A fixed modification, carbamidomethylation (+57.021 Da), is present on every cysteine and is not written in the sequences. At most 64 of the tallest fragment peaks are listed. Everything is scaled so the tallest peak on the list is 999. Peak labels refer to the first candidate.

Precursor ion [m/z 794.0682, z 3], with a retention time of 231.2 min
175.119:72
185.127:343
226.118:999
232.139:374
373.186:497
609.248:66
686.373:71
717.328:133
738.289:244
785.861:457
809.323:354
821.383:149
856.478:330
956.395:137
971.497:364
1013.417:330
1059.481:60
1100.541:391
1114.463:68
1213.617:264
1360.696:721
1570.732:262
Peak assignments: y1 at 175.119; y5 at 717.328; y8 at 1059.481; y12 at 1570.732; y12(2+) at 785.861; y13(2+) at 821.383; b2 at 185.127
Likeliest peptide: LALEQAIAPEWVDQVFEEHR - 90%
Formula: C108H162N28O33
Calculated mass: 2379.1859 Da
Cleavages seen: 6 of 19
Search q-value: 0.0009
Precursor neutral mass: 2379.183 Da
Residues whose order the peaks leave open: L1-A2, L3-I7, P9-V12, D13-V15, F16-H19

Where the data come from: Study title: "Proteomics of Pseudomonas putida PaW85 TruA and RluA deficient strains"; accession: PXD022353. Species of origin: Pseudomonas putida KT2440. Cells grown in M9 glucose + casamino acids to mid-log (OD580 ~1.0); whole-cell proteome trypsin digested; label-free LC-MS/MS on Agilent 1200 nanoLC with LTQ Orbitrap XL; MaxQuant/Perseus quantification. Sample details: strain: PaW85 (KT2440 isogenic); material: whole cells; genotype: truA deletion; medium: M9 glucose + casamino acids; time: mid-log phase. Digestion: trypsin. Spectrometer: LTQ Orbitrap XL.